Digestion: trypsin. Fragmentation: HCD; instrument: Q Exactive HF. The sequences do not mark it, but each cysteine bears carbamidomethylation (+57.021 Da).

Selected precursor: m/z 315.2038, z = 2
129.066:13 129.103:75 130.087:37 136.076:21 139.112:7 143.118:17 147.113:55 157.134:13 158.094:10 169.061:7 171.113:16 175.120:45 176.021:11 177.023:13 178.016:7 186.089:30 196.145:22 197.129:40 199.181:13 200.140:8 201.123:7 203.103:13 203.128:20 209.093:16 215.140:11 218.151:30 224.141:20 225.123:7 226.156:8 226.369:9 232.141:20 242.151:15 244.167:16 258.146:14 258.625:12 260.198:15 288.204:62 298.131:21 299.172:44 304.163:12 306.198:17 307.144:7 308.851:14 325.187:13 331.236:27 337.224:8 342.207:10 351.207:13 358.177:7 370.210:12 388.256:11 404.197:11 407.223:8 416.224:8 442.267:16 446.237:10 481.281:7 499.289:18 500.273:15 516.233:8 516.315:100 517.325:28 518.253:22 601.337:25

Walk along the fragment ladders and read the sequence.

Precursor (2+) at m/z 315.2038: neutral mass 628.393 Da.

y series read C-terminus first; origin at water plus a proton (19.018):
y1 147.113: +128.095 = K
y2 260.198: +113.085 = L/I
y3 331.236: +71.038 = A
y4 388.256: +57.020 = G
How far from the last y ion to MH+? 241.14 = perhaps L/I + Q (order unknown)

b ions in order from the N-terminus, measured from a proton (1.007):
b2 171.113: +170.106 = perhaps A + V, or G + L/I (order unknown)
b3 242.151: +71.038 = A
b4 299.172: +57.021 = G
b5 370.210: +71.038 = A
From the final b ion to the whole peptide (MH+ minus water): 241.18 = perhaps K + L/I (order unknown)

Combined: {170.106}AGALK. These steps give only the mass of each gap. Read L as L or I.

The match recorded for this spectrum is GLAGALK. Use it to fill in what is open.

GL accounts for the 170.106 gap (calc. 170.106).
Calculated mass 628.391 Da; observed 628.393 Da.

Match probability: 0.90
Peak identities: 147.113 (y1), 260.198 (y2), 331.236 (y3), 388.256 (y4), 171.113 (b2), 242.151 (b3), 299.172 (b4), 370.210 (b5), 129.103 (y1-H2O), 130.087 (y1-NH3), 442.267 (y5-NH3), 224.141 (b3-H2O), 143.118 (a2), 306.198 (parent-H2O 2+)